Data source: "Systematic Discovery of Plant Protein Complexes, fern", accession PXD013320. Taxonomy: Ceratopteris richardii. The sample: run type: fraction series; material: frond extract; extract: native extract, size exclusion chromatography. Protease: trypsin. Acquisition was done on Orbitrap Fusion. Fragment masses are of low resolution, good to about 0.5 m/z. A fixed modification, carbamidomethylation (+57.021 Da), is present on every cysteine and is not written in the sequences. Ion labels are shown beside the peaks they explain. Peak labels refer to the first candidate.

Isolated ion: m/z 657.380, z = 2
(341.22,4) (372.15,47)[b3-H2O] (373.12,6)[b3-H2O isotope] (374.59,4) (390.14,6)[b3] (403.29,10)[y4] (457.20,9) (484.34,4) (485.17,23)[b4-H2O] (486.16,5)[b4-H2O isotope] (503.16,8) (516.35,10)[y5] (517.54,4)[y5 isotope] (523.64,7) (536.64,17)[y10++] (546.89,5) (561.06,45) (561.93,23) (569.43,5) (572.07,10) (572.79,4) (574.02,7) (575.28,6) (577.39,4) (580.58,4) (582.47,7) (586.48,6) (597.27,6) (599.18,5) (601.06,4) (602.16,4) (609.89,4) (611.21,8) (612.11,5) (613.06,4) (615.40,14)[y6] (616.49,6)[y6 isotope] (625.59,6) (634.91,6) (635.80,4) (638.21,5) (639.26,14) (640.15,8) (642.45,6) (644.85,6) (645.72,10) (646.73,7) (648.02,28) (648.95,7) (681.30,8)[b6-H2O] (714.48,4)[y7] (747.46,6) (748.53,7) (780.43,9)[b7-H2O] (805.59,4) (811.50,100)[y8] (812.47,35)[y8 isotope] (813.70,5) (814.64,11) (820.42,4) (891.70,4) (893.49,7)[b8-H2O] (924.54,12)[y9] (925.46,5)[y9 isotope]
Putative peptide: EIM[+15.9949]LPVVINAAK
Assignment confidence: very high, 99%
Lower-ranked matches: -
Explained intensity: 49%
Bond coverage: 7 of 11
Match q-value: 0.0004